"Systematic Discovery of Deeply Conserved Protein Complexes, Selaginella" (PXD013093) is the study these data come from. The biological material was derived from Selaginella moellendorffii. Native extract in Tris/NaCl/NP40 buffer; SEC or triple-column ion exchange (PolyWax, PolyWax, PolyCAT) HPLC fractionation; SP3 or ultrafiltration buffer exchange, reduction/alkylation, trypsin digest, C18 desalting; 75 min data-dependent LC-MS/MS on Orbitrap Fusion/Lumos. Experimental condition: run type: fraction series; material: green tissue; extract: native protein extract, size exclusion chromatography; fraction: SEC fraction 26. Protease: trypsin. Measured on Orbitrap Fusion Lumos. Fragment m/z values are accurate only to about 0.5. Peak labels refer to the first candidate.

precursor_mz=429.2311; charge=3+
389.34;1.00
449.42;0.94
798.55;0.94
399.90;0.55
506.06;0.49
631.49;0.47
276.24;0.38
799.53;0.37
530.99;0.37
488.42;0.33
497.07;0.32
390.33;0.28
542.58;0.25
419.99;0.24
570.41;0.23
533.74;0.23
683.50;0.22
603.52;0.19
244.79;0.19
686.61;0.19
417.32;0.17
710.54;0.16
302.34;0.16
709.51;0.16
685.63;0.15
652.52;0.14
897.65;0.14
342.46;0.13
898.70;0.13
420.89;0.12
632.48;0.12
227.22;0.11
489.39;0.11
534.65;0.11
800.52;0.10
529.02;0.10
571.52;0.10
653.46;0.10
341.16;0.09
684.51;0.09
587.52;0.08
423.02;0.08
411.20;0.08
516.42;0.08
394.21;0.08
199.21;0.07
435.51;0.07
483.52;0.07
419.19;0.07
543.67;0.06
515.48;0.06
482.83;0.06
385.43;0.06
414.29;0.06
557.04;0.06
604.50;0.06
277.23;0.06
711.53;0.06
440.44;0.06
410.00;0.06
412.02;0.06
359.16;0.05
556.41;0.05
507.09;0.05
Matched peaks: 276.24 = y2 +TR, 389.34 = y3 +L, 488.42 = y4 +V, 244.79 = y4 2+, 603.52 = y5 +D, 302.34 = y5 2+, 570.41 = b4, 683.50 = b5 +L, 342.46 = b5 2+, 798.55 = b6 +D, 399.90 = b6 2+, 897.65 = b7 +V, 449.42 = b7 2+, 506.06 = b8 2+ +L, 556.41 = b9 2+ +T, 440.44 = b7-H2O 2+, 497.07 = b8-H2O 2+, 390.33 = y3 isotope, 489.39 = y4 isotope, 571.52 = b4 isotope, 604.50 = y5 isotope, 684.51 = b5 isotope, 799.53 = b6 isotope
Candidates: {"KYYDLDVLTR": "firm"}
Mods: none
Molecular formula: C59H92N14O18
Explained intensity: 60%
Cleavages seen: 6 of 9
Measured neutral mass: 1284.671 Da
Residues whose order the peaks leave open: K1-D4